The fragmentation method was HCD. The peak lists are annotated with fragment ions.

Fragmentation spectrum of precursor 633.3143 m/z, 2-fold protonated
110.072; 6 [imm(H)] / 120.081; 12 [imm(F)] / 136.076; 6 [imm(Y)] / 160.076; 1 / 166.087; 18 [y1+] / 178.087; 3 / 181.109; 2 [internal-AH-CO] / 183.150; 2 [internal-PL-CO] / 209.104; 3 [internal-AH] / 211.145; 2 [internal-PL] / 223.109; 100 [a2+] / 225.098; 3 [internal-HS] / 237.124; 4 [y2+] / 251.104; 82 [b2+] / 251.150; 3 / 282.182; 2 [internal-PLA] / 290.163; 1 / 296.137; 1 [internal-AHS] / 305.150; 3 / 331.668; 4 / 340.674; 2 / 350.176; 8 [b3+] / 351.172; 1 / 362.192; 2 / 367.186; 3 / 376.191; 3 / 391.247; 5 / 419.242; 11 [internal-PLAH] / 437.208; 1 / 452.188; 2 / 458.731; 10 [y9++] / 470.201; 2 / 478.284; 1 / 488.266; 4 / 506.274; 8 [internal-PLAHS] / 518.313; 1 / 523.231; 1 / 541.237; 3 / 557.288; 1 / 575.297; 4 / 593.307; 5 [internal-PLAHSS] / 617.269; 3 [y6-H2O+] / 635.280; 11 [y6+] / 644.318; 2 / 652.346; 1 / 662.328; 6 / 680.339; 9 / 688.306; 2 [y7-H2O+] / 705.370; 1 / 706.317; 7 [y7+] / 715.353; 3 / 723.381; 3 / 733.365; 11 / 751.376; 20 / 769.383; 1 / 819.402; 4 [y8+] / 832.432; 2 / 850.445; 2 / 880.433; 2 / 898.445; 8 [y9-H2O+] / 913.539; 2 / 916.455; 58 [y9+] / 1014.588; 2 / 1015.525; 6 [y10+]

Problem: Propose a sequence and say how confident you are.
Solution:
* SYVPLAHSSSAF: almost certain

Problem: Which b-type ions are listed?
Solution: b2 and b3.

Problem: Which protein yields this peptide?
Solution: Melanocyte protein PMEL (PMEL, P40967), residues 196 to 207.

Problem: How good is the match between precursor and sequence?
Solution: Error +4.1 ppm vs. calculated m/z 633.3117.